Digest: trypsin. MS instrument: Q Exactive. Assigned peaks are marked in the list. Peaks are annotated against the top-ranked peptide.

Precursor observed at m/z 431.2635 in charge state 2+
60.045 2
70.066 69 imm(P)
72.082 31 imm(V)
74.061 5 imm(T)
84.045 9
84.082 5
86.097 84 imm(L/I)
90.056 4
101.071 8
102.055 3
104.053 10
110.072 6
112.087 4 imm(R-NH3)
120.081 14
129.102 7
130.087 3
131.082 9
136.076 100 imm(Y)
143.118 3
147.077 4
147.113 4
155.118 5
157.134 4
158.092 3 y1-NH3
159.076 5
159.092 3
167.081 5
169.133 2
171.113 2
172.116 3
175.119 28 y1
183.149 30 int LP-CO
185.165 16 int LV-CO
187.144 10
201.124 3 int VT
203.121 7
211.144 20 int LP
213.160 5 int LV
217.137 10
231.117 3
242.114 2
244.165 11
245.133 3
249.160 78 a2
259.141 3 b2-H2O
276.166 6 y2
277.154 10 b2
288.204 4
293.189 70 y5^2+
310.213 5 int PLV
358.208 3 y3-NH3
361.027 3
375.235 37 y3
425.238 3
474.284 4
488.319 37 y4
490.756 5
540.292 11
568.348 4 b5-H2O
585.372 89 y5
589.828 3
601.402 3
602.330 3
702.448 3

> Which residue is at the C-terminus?
Arginine (R)

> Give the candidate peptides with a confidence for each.
YLPLVTR
Chance of being right: 0.99

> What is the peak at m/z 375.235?
m/z 375.235 corresponds to y3, i.e. the last 3 residues (VTR), charge 1+.

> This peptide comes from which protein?
Polyketide TA biosynthesis protein TaF (taF, Q1D5E8), residues 387 to 393.

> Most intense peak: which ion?
m/z 136.076, ion imm(Y), the immonium ion of tyrosine.

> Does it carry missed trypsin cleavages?
No.